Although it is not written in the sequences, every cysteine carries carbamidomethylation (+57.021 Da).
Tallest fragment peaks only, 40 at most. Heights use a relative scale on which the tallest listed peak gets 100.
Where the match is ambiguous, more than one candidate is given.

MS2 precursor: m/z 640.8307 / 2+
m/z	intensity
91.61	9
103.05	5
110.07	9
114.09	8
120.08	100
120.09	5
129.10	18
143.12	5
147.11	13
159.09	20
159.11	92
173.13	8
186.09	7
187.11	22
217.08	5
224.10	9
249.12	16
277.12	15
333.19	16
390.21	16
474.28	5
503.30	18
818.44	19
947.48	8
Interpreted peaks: imm. F = 120.08, a2 = 159.11, b2 = 187.11, imm. W = 159.09, y7 = 818.44, y1-18 = 129.10, y4 = 503.30, y2 = 333.19, y3 = 390.21, int. FE-28 = 249.12, int. FE = 277.12, y1 = 147.11, y8 = 947.48, int. ES = 217.08
Possible sequences: {"SVFESLDLGWK": "secure"}
Modifications: none; Formula: C60H89N13O18; Theoretical neutral mass: 1279.6449 Da; Error: +1.6 ppm; Intensity explained: 85%; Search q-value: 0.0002; Protein match: V-type proton ATPase subunit B, kidney isoform (ATP6V1B1, P15313); Location: 466-476; Neutral mass: 1279.647 Da

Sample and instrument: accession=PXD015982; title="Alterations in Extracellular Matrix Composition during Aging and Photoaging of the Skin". Origin (species): Homo sapiens. Recorded for this sample: material: skin, forearm (sun-exposed); extract: cellular fraction (NaCl/CHAPS). Protease for the digest: trypsin. The spectra were recorded on LTQ Orbitrap Velos.